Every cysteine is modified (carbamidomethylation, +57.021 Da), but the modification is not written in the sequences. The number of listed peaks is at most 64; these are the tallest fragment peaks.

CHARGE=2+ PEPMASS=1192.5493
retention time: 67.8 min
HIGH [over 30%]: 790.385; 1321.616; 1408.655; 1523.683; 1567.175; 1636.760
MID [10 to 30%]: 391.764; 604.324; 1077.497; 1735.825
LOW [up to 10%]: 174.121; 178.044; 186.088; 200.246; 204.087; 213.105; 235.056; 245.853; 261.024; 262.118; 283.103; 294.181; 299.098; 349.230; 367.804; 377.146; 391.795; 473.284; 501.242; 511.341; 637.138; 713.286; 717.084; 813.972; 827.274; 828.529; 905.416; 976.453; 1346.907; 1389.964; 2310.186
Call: GGAFNDSVIDSPFTADADMAINR
Confidence in the match: 0.99
Competing matches: none close
Elemental formula: C101H154N28O37S; Mass error: +3.8 ppm; Matched intensity: 67%; Bonds covered: 12 of 22; From protein: Eh domain containing/past-1-related (A0A3Q0KCZ7); Position in protein: 408-430; Taxon: Schistosoma mansoni; Observed mass: 2383.084 Da; Order taken from the database: G1-A3, F4-S7, P12-F13, A17-D18, A20-R23
Peak annotations:
- y(12), 1321.616
- y(14), 1523.683
- y(15), 1636.760
- b(14), 1408.655
- y(7), 790.385
- y(5), 604.324
- y(10), 1077.497
- y(16), 1735.825
- y(8), 905.416
- internal FND, 377.146
- b(10), 976.453
- y(4), 473.284
- internal FN, 262.118
- b(3), 186.088

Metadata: Sample species: Schistosoma mansoni. Sample conditions: material: esophageal fragment; time: adult, 45 days after mouse infection. The proteins were cleaved with trypsin.